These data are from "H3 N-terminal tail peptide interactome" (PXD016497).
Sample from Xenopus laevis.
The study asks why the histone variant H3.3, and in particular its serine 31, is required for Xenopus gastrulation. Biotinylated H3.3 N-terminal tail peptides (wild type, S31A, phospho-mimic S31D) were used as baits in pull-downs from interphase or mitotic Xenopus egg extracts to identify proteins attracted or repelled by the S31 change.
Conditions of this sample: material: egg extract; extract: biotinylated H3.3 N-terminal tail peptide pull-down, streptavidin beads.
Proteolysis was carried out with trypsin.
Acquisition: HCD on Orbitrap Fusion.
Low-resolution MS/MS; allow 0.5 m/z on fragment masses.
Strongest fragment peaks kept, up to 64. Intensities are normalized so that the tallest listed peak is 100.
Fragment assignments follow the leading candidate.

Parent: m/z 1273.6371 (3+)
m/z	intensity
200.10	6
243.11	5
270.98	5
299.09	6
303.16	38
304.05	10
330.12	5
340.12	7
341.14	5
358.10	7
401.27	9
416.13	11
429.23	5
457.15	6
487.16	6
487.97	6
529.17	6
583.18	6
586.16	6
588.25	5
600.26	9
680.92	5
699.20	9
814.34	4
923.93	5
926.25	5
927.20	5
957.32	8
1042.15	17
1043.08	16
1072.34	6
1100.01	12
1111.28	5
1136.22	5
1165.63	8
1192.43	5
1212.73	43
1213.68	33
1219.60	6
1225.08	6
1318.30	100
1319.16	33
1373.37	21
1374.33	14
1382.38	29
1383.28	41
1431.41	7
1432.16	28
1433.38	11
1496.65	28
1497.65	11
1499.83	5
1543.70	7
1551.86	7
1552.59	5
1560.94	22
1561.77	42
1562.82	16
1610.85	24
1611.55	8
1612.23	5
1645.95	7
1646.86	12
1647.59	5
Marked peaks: 303.16 is y2+ +QR; 588.25 is y10++; 1499.83 is y13+ +PIN; 1042.15 is y17++; 1100.01 is y18++ +D; 1212.73 is y20++ +PE; 1382.38 is y23++ +EPL; 1432.16 is y24++ +V; 1496.65 is y25++ +E; 1560.94 is y26++ +E; 1645.95 is y28++ +AV; 243.11 is b2+ +IE; 330.12 is b3+ +S; 401.27 is b4+ +A; 529.17 is b5+ +Q; 600.26 is b6+ +A; 699.20 is b7+ +V; 957.32 is b9+ +EE; 1543.70 is b27++; 814.34 is y7-H2O+; 1373.37 is y23-H2O++; 1551.86 is y26-H2O++; 583.18 is b6-NH3+
Proposed sequence: IESAQAVEEVEPLPEDYYTRPINLTEVTTLDQR (confidence 0.99)
Precursor error: -0.1 ppm
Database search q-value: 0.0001